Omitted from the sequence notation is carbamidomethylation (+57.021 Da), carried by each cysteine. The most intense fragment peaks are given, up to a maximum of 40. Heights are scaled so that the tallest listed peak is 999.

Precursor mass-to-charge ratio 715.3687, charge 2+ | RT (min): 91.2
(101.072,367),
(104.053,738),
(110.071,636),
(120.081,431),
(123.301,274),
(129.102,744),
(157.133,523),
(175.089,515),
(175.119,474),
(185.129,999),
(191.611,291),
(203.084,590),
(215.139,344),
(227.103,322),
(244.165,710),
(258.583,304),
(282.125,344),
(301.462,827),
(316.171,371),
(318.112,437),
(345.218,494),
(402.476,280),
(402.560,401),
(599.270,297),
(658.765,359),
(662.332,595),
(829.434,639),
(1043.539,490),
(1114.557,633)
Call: IAMADVDLNAATPK 0.90
Modifications: none | Chemical formula: C61H104N16O21S | Monoisotopic mass: 1428.7283 Da | Backbone bonds with an ion: 6 of 13 | Order not fixed by the main ion series: I1-A2, D5-V6, D7-A11, P13-K14
Marked peaks: 244.17 (y2), 345.22 (y3), 829.43 (y8), 1043.54 (y10), 1114.56 (y11), 185.13 (b2), 316.17 (b3), 129.10 (y1-H2O), 157.13 (a2), 318.11 (int MAD), 104.05 (M immonium)

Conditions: The sample originates from Sus scrofa domesticus. The digestion used trypsin. These are HCD spectra acquired on Q Exactive HF.